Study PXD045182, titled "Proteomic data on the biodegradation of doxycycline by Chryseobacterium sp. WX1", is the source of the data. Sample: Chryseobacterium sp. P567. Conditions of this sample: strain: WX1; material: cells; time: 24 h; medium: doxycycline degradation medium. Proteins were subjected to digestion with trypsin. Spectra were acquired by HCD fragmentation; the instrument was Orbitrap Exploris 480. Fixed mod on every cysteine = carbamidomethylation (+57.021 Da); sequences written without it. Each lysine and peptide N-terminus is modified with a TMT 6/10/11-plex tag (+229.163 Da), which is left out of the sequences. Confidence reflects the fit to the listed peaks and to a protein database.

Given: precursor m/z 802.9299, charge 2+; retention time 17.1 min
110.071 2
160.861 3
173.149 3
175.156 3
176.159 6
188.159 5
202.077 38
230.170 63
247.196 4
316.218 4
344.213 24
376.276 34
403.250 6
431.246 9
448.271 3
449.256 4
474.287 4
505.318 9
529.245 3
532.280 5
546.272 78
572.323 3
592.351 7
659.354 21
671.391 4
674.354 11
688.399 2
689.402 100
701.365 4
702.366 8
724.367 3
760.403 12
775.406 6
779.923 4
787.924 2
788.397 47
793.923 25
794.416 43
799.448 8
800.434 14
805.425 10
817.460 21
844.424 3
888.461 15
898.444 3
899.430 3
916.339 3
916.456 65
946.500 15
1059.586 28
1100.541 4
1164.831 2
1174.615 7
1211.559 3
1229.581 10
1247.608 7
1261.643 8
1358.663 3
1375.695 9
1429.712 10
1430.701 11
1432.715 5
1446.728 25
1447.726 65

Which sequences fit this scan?
NSDLEQPSEK [99%]

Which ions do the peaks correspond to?
230.170 (intact tag), 316.218 (a1), 344.213 (b1), 376.276 (y1), 403.250 (a2), 431.246 (b2), 505.318 (y2), 529.245 (b3-NH3), 546.272 (b3), 592.351 (y3), 659.354 (b4), 671.391 (y4-H2O), 689.402 (y4), 760.403 (a5), 788.397 (b5), 793.923 (parent-H2O^2), 794.416 (parent-NH3^2), 799.448 (y5-H2O), 800.434 (y5-NH3), 817.460 (y5), 888.461 (a6), 898.444 (b6-H2O), 899.430 (b6-NH3), 916.456 (b6), 946.500 (y6), 1059.586 (y7), 1100.541 (b8), 1174.615 (y8), 1229.581 (b9), 1261.643 (y9)